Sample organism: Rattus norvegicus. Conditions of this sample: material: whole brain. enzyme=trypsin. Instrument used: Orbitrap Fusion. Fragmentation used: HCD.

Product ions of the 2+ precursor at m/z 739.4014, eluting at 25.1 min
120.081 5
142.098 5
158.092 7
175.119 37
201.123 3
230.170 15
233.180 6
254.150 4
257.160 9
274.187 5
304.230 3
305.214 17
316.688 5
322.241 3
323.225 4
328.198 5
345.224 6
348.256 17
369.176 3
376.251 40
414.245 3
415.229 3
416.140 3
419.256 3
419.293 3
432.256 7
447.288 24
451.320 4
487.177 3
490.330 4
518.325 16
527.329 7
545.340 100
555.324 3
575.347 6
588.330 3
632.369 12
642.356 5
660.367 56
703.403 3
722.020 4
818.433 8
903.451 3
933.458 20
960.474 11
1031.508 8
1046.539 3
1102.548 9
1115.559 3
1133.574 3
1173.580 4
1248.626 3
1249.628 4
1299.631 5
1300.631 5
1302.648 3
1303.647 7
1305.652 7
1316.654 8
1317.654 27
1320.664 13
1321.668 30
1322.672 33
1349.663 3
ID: (tmtpro)-AAAGGADDLSAVR (very strong)
Mods: a TMTpro tag on the N-terminus; Molecular formula: C55[13C]7H105N17[15N]2O22; Theoretical neutral mass: 1476.7857 Da; Precursor error: +1.7 ppm; Explained intensity: 67%; Cleavages seen: 12 of 12; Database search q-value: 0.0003; Taxon: Rattus norvegicus
Peak assignments: 158.092 (y1-NH3) | 175.119 (y1) | 201.123 (int LS) | 257.160 (y2-NH3) | 274.187 (y2) | 305.214 (intact tag) | 328.198 (y3-NH3) | 345.224 (y3) | 348.256 (a1) | 376.251 (b1) | 414.245 (y4-H2O) | 415.229 (y4-NH3) | 419.293 (a2) | 432.256 (y4) | 447.288 (b2) | 490.330 (a3) | 518.325 (b3) | 527.329 (y5-H2O) | 545.340 (y5) | 575.347 (b4) | 632.369 (b5) | 642.356 (y6-H2O) | 660.367 (y6) | 703.403 (b6) | 818.433 (b7) | 903.451 (y9) | 933.458 (b8) | 960.474 (y10) | 1031.508 (y11) | 1046.539 (b9) | 1102.548 (y12) | 1115.559 (b10-H2O) | 1133.574 (b10)